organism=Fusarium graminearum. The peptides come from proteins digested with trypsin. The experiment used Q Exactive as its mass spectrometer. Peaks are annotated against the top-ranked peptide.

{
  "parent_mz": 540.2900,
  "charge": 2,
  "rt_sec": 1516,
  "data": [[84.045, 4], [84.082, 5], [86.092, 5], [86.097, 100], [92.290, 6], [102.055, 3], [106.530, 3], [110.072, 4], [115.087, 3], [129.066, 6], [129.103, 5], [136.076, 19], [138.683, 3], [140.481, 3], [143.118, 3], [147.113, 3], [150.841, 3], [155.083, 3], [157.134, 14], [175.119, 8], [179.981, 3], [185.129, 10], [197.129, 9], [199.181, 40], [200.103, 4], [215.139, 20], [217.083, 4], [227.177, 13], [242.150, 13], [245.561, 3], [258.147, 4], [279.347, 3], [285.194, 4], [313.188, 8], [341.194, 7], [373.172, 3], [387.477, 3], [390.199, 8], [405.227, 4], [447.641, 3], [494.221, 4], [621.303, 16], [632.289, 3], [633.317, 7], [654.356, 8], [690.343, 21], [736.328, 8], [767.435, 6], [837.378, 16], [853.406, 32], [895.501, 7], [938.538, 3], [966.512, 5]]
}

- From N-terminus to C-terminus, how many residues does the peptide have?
  10 residues in total.

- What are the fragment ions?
  147.113 y1 +K, 390.199 y3 +NE, 633.317 y6 +GSV, 690.343 y7 +G, 853.406 y8 +Y, 227.177 b2 +IL, 129.103 y1-H2O, 258.147 y2-H2O, 373.172 y3-NH3, 199.181 a2, 84.045 immonium E-H2O, 84.082 immonium K-NH3, 86.097 immonium L/I, 102.055 immonium E, 136.076 immonium Y

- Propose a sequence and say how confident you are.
  - ILYGGSVNEK - near certain, 99%

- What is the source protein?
  Triosephosphate isomerase (FUG_LOCUS103904, A0A2H3G528, Gibberella zeae), residues 204 to 213.